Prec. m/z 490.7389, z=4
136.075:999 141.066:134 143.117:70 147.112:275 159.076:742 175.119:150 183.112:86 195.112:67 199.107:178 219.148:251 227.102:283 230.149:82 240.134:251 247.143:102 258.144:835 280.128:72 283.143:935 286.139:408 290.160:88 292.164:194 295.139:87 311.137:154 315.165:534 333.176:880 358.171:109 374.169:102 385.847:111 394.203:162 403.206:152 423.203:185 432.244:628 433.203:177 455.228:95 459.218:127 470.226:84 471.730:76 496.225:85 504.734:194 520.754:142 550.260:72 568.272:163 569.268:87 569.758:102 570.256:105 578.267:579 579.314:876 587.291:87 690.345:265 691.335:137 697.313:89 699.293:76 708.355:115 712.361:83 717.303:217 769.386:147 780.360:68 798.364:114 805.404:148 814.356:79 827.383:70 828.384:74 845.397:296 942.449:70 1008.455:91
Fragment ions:
| m/z | ion |
|---|---|
| 147.112 | y1 |
| 333.176 | y2 |
| 432.244 | y3 |
| 579.314 | y4 |
| 290.160 | y4^2+ |
| 708.355 | y5 |
| 805.404 | y6 |
| 403.206 | y6^2+ |
| 311.137 | b2 |
| 568.272 | b4 |
| 697.313 | b5 |
| 798.364 | b6 |
| 520.754 | b8^2+ |
| 578.267 | b9^2+ |
| 385.847 | b9^3+ |
| 315.165 | y2-18 |
| 690.345 | y5-18 |
| 394.203 | y6-18^2+ |
| 550.260 | b4-18 |
| 780.360 | b6-18 |
| 569.758 | b9-17^2+ |
| 283.143 | a2 |
| 199.107 | internal PE-28 |
| 219.148 | internal FV-28 |
| 227.102 | internal PE |
| 230.149 | internal TK |
| 240.134 | internal KE-18 |
| 247.143 | internal FV |
| 258.144 | internal KE |
| 286.139 | internal VE[Carbamidomethyl] |
| 292.164 | internal YK |
| 358.171 | internal KND |
| 374.169 | internal PEF |
| 433.203 | internal FVE[Carbamidomethyl] |
| 459.218 | internal TKND |
| 136.075 | imm. Y |
| 570.256 | b9-17^2+ 13C |
Rank 1: FYKEETKNDPEFVE[Carbamidomethyl]K [0.90]
PTMs: carbamidomethylation on E14
Elemental formula: C89H130N20O30
Calculated mass: 1958.9262 Da
Precursor error: +0.2 ppm
Share of listed intensity explained: 75%
Organism: Phaeodactylum tricornutum
Order taken from the database: F1-Y2, K3-E4, K7-N8

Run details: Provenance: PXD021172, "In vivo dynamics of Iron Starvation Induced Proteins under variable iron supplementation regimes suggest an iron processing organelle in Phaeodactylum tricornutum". In terms of species, the sample is from Phaeodactylum tricornutum. Sample details: material: cells. Digestion protease: trypsin. The instrument was Q Exactive Plus.